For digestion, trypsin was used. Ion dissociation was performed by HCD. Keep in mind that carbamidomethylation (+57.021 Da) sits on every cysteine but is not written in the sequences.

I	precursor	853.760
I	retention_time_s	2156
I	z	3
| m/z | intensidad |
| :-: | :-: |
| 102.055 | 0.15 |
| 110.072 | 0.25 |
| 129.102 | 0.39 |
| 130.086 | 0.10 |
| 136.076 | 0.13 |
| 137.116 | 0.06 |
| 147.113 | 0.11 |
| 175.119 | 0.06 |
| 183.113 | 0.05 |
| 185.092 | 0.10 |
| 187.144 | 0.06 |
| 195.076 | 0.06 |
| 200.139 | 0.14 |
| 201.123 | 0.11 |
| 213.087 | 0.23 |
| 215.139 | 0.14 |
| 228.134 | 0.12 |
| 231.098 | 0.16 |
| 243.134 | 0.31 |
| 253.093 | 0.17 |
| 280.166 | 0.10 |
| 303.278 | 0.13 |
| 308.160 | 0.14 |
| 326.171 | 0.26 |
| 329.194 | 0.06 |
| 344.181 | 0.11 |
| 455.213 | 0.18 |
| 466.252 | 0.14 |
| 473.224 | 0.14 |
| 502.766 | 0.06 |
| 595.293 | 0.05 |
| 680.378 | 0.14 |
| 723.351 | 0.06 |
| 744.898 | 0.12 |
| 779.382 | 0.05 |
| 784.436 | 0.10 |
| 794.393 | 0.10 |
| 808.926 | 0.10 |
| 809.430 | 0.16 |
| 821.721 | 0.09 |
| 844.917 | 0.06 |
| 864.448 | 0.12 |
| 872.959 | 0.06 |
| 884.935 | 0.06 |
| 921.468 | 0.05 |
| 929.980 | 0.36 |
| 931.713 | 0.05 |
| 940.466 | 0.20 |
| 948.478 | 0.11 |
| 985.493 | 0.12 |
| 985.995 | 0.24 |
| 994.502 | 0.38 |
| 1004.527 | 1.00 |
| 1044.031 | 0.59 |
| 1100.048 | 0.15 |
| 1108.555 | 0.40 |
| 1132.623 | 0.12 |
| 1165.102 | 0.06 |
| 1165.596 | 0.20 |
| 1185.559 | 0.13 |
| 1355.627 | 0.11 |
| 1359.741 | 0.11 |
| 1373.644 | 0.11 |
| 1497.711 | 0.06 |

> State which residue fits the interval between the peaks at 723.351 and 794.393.
The separation is 71.042, consistent with alanine (A) at residue mass 71.037.

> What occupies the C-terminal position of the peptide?
Arginine (R)

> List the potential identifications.
#1 ETLEVENQQEGGLKPLAQEHGPR (90%)

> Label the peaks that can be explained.
ion	m/z
y1	175.119
y3	329.194
y4	466.252
y5	595.293
y6	723.351
y7	794.393
y9	1004.527
y9²⁺	502.766
y10	1132.623
y13	1359.741
y13²⁺	680.378
y14²⁺	744.898
y15²⁺	808.926
y16²⁺	872.959
y17²⁺	929.980
y18²⁺	994.502
y19²⁺	1044.031
y20²⁺	1108.555
y21²⁺	1165.102
b2	231.098
b3	344.181
b4	473.224
y16-NH3²⁺	864.448
y17-NH3²⁺	921.468
y18-H2O²⁺	985.493
y18-NH3²⁺	985.995
y20-NH3²⁺	1100.048
b2-H2O	213.087
b3-H2O	326.171
b4-H2O	455.213
a1	102.055
int(TL-CO)	187.144
int(TL)	215.139
int(GGL)	228.134
int(LE)	243.134
imm H	110.072
y15²⁺+i	809.430